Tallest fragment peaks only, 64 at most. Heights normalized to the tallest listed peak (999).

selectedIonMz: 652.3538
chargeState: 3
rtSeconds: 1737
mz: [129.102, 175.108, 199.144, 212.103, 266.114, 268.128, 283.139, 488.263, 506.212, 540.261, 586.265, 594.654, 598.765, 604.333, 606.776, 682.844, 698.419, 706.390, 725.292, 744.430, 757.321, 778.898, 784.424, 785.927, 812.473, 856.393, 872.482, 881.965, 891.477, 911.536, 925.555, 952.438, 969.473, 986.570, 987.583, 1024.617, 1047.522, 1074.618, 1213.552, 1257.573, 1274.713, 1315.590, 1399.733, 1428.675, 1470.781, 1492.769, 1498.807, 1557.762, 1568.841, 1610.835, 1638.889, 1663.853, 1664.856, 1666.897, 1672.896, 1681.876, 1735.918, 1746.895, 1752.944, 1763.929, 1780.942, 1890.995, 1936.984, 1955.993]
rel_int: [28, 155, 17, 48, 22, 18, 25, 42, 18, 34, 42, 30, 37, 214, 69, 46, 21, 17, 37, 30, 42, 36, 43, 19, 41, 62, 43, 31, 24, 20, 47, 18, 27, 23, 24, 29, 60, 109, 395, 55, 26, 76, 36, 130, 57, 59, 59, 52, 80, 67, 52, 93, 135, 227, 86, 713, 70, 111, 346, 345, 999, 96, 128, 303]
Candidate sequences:
  NPASHSYVLNKTRAAAVVG (99%)
Modified residues: none
Elemental formula: C85H139N27O26
Intensity explained: 54%
Source protein: Bifunctional methylenetetrahydrofolate dehydrogenase/cyclohydrolase, mitochondrial (MTHFD2, P13995)
Protein positions: 78-96
Species: Homo sapiens
Order taken from the database: N1-P2, S4-Y7, N10-K11, T12-A15, V18-G19
Peak assignments: 1780.942 (b_17), 1681.876 (b_16), 1752.944 (a_17), 1763.929 (b_17-17), 175.108 (y_2), 1664.856 (b_16-17), 1663.853 (b_16-18), 1672.896 (y_16), 1568.841 (y_15-17), 1610.835 (b_15), 856.393 (b_8), 212.103 (b_2), 872.482 (y_17^2+), 784.424 (y_15-18^2+), 757.321 (b_7), 881.965 (b_17-18^2+), 744.430 (y_8), 969.473 (b_9), 283.139 (b_3), 986.570 (y_10), 266.114 (b_3-17), 952.438 (b_9-17), 199.144 (internal-VV)

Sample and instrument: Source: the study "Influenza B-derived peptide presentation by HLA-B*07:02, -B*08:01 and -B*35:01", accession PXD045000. The sample under study is from Homo sapiens. Conditions of this sample: strain: C1R.B*07:02; material: B-lymphoblastoid cells; genotype: transfected with HLA-B*07:02; treatment: uninfected; extract: HLA class I peptides immunopurified with W6/32 antibody; fraction: pool 4. The peptides were measured without protease digestion. The experiment used Q Exactive as its mass spectrometer.